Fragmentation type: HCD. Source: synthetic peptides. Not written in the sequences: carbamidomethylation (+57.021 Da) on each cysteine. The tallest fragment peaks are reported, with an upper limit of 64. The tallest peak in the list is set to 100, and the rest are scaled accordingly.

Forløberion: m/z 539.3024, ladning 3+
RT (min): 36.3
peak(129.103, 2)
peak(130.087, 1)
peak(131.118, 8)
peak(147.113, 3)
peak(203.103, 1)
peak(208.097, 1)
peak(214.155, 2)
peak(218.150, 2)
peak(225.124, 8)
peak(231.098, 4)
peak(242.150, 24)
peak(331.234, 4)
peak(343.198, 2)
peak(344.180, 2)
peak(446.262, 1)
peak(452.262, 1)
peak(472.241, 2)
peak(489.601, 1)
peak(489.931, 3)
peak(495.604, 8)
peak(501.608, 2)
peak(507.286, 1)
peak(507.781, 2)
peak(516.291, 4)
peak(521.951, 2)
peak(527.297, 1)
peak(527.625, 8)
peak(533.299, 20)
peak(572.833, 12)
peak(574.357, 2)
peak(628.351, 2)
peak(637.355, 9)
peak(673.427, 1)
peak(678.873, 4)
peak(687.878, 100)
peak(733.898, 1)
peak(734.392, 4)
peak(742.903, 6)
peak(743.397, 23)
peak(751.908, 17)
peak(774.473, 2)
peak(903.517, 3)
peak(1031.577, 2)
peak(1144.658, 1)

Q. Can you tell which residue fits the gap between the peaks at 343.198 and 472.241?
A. gap=129.043; residue=glutamate (E); residue mass=129.043

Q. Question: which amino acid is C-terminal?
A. K, that is, lysine.

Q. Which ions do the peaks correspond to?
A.
  687.878 y12++
  242.150 b2
  743.397 y13-NH3++
  533.299 parent-H2O+++
  751.908 y13++
  572.833 y10++
  637.355 y11++
  225.124 b2-NH3
  742.903 y13-H2O++
  678.873 y12-H2O++
  231.098 int(TE)
  516.291 y9++
  331.234 y3
  147.113 y1
  903.517 y8
  501.608 y13+++
  774.473 y7
  129.103 y1-H2O
  574.357 y5
  628.351 y11-H2O++
  218.150 y2
  343.198 b3
  214.155 a2
  472.241 b4
  507.781 y9-NH3++
  1031.577 y9
  344.180 int(TEL)
  446.262 y4
  673.427 y6
  452.262 y8++
  1144.658 y10
  203.103 int(TE-CO)
  507.286 y9-H2O++
  130.087 y1-NH3

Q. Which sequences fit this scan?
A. IQTELQETVKDLAK
Conf.: very high
Not ruled out: nothing close